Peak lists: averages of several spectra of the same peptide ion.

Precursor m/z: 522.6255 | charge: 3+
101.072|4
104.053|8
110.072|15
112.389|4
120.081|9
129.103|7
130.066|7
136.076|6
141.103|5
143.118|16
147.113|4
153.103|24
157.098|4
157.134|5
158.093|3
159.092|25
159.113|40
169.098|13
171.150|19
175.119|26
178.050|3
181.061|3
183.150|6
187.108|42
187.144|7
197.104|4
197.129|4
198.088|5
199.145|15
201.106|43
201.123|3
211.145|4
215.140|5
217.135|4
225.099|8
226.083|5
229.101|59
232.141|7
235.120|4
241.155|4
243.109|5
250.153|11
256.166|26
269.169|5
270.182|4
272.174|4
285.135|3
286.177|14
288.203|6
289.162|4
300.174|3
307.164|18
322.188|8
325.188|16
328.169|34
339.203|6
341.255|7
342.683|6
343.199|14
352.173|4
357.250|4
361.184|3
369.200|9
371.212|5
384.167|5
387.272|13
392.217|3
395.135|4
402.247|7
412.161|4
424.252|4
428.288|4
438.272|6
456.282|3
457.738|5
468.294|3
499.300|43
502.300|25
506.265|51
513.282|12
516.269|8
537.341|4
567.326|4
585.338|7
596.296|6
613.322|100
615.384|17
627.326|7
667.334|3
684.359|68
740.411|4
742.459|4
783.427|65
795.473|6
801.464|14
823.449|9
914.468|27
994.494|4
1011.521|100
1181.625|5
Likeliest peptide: VSVVGIPMVAPFHGR
Certainty: 99%
Other contenders: none found
PTMs: none | Calculated monoisotopic mass: 1564.8548 Da | Intensity explained: 67% | Bond coverage: 12 of 14 | Order taken from the database: V1-S2, G5-I6
Ions assigned:
  175.119 y1
  232.141 y2
  369.200 y3
  516.269 y4
  613.322 y5
  307.164 y5++
  684.359 y6
  342.683 y6++
  392.217 y7++
  914.468 y8
  457.738 y8++
  1011.521 y9
  506.265 y9++
  1181.625 y11
  187.108 b2
  286.177 b3
  158.093 y1-NH3
  352.173 y3-NH3
  596.296 y5-NH3
  667.334 y6-NH3
  994.494 y9-NH3
  169.098 b2-H2O
  424.252 b5-H2O
  537.341 b6-H2O
  159.113 a2
  783.427 parent++
  129.103 internal VG-CO
  157.098 internal VG
  171.150 internal VV-CO
  183.150 internal IP-CO
  199.145 internal VV
  201.106 internal PM-CO
  211.145 internal IP
  229.101 internal PM
  256.166 internal VVG
  270.182 internal VGI
  285.135 internal FH
  328.169 internal PMV
  343.199 internal SVVG
  104.053 imm M
  110.072 imm H
  120.081 imm F

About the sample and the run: Organism(s): Escherichia coli. Fragmentation was done with HCD.